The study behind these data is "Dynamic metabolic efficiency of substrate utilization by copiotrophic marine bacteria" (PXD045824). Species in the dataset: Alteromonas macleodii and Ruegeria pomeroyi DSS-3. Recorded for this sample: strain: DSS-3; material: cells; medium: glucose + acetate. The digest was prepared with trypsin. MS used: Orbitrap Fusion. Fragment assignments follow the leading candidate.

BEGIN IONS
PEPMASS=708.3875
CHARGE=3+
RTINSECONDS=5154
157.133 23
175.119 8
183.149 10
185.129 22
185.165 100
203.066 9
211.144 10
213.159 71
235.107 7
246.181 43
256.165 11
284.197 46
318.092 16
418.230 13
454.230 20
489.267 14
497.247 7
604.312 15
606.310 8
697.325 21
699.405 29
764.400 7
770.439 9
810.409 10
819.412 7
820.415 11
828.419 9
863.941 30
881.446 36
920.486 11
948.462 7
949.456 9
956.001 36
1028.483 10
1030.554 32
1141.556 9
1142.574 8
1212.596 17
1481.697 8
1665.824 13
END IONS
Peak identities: a2 = 185.17; b2 = 213.16; b3 = 284.20; y2 = 246.18; y18++ = 956.00; y10 = 1030.55; y16++ = 863.94; y7 = 699.41; int AI-CO = 157.13; int AI = 185.13; int PLAGD = 454.23; y5 = 489.27; y4 = 418.23; y17++ = 920.49; int AIA = 256.17; int PL = 211.14; int PL-CO = 183.15; y15++ = 828.42; y8 = 770.44; int YA = 235.11; y15-H2O++ = 819.41; int QRPD = 497.25
Peptide: LVAIAEQRPDPYAPLAGDVK
Certainty: firm, 99%
PTMs: none; Monoisotopic mass: 2122.1423 Da; Explained intensity: 72%; Cleavages seen: 10 of 19; Protein: Serine/threonine protein kinase (SPO1059, Q5LUJ5); Order not fixed by the main ion series: L1-V2, E6-D10, P11-Y12, P14-L15, G17-D18, V19-K20